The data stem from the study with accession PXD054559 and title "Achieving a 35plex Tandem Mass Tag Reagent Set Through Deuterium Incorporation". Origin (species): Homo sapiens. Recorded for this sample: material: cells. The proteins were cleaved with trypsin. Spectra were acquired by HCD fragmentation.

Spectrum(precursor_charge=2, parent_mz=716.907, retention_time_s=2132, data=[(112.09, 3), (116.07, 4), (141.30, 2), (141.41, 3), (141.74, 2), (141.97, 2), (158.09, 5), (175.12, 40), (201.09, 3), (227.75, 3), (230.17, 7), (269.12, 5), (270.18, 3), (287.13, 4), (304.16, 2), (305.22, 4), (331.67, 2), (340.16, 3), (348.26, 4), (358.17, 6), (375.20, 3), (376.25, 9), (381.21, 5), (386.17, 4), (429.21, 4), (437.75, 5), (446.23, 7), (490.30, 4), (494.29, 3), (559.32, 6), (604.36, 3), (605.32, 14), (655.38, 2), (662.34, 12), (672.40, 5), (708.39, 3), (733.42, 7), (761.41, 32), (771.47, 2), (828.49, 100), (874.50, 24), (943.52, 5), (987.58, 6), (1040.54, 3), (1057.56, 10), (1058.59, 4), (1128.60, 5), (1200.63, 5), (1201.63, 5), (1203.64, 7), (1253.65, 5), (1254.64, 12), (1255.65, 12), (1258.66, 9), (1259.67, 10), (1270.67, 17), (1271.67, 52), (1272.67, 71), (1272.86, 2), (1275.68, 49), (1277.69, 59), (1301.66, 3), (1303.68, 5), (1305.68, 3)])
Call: (tmtpro)-ANDGVLLAAER - confident
Modifications: a TMTpro tag on the N-terminus | Formula: C55[13C]7H106N16[15N]2O20 | Monoisotopic mass: 1431.8006 Da | Backbone bonds with an ion: 10 of 10 | Protein: Proteasome subunit alpha type-4 (PSMA4, P25789) | Location: 39-49 | Organism: Homo sapiens | Measured neutral mass: 1431.799 Da | Stretches of unproven order: none
Ion assignments:
ion	m/z
Imm-R-NH3	112.09
y1-NH3	158.09
y1	175.12
internal-AE	201.09
internal-GVL	270.18
y2-NH3	287.13
y2	304.16
tag ion	305.22
a1	348.26
y3-NH3	358.17
y3	375.20
b1	376.25
internal-NDGV	386.17
y4-NH3	429.21
y4	446.23
b2	490.30
y5	559.32
b3	605.32
y6-NH3	655.38
b4	662.34
y6	672.40
parent-NH3^2+	708.39
a5	733.42
b5	761.41
y7	771.47
y8	828.49
b6	874.50
y9	943.52
b7	987.58
y10-NH3	1040.54
y10	1057.56